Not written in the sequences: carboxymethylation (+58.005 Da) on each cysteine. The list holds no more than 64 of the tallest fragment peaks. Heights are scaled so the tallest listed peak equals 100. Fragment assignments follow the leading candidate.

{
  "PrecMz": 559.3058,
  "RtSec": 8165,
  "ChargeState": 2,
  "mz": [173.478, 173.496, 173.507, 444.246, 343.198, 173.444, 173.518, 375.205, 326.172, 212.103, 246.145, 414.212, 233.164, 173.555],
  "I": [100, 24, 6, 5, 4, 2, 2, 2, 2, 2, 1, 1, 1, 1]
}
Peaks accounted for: y2 246.145; y3 343.198; y4 444.246; b3 375.205; y3-NH3 326.172; a2 233.164
Interpretation: FLNWITPNL [0.90]
Modified residues: none | Calculated monoisotopic mass: 1116.5968 Da | Source protein: Mitochondrial carnitine/acylcarnitine carrier protein (SLC25A20, A0A8D1QS37) | Residues: 293-301 | Species: Sus scrofa | Measured neutral mass: 1116.597 Da | Residues the ladder does not order: F1-N3, W4-I5, N8-L9

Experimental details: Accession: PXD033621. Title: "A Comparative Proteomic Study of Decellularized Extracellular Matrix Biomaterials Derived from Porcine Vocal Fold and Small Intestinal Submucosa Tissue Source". The origin of the sample is Sus scrofa. Sample details: material: vocal fold; treatment: native (not decellularized). Protein digestion was performed with trypsin. Mass spectrometer: Orbitrap Fusion.